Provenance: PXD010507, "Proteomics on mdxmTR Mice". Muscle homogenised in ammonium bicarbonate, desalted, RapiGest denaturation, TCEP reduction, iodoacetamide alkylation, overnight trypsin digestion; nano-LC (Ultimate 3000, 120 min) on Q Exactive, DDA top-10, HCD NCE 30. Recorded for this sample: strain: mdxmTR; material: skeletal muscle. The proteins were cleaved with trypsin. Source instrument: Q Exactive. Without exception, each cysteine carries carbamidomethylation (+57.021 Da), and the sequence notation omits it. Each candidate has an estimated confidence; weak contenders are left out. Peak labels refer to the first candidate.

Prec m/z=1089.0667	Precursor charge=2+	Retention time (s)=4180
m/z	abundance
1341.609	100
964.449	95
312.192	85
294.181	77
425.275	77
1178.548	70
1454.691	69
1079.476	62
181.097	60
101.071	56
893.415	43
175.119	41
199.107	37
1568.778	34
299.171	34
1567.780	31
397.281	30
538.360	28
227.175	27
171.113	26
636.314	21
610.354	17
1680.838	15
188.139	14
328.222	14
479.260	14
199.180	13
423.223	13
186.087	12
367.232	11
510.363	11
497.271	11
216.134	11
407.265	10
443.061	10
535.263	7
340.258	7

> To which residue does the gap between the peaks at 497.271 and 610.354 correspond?
Here the gap is 113.083, a match for leucine or isoleucine (L/I) with its residue mass of 113.084.

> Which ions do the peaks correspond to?
101.071,imm(Q)
171.113,b2
175.119,y1
181.097,PT-H2O internal
186.087,GQ internal
199.107,PT internal
199.180,LL-CO internal
227.175,LL internal
294.181,PTL-H2O internal
299.171,b3
312.192,PTL internal
328.222,TLL internal
340.258,LLL internal
425.275,PTLL internal
479.260,b5-H2O
497.271,b5
535.263,y4
538.360,PTLLL internal
610.354,b6
636.314,y5
893.415,y8
964.449,y9
1079.476,y10
1178.548,y11
1341.609,y12
1454.691,y13
1567.780,y14
1568.778,y14+i

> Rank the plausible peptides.
- IGQPTLLLYVDAGAETMTQR (secure)

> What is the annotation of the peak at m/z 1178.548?
The signal at m/z 1178.548 corresponds to y11, namely the last 11 residues (VDAGAETMTQR), charge 1+.